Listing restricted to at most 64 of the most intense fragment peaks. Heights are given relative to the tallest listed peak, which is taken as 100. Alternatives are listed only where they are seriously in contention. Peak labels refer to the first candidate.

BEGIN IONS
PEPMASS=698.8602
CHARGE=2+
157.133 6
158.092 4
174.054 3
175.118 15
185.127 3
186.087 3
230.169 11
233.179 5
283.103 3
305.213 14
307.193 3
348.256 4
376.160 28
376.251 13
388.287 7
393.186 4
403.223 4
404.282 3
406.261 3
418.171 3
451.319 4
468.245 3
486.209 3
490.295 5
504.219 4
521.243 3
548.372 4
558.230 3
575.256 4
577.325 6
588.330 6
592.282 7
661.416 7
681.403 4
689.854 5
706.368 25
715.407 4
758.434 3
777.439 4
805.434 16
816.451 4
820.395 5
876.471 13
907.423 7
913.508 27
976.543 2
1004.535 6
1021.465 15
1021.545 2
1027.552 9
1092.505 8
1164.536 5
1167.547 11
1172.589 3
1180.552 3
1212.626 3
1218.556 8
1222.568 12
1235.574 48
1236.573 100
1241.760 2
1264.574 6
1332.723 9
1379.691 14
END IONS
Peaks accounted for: y1 +R = 175.118 | y2 +W[Dioxidation] = 393.186 | y3 +Q = 521.243 | y4 +A = 592.282 | y6 +EV = 820.395 | y7 +S = 907.423 | y8 +N = 1021.465 | b1 +[TMTpro]-A = 376.251 | b2 +N = 490.295 | b3 +S = 577.325 | b4 +E = 706.368 | b5 +V = 805.434 | b6 +A = 876.471 | b7 +Q = 1004.535 | y1-NH3 = 158.092 | y2-NH3 = 376.160 | y3-NH3 = 504.219 | y4-NH3 = 575.256 | a1 = 348.256 | a5 = 777.439 | parent-H2O^2 = 689.854 | AQW[Dioxidation] internal = 418.171 | intact tag = 305.213
Potential peptides: {"[TMTpro]-ANSEVAQW[Dioxidation]R": "strong, 90%"}
Modified residues: a TMTpro tag on the N-terminus and dioxidation on W8
Elemental formula: C53[13C]7H94N16[15N]2O20
Calculated monoisotopic mass: 1395.7067 Da
Mass error: -0.6 ppm
Explained intensity: 36%
Bond coverage: 8 of 8
Order not shown by the fragments: none

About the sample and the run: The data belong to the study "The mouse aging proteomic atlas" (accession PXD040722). Material from Mus musculus was analysed. Conditions of this sample: strain: C57BL/6J; genotype: wild type; mixed in run: ages 6, 15, 24 and 30 months. Digestion of the proteins employed trypsin. Mass spectrometer: Orbitrap Fusion Lumos.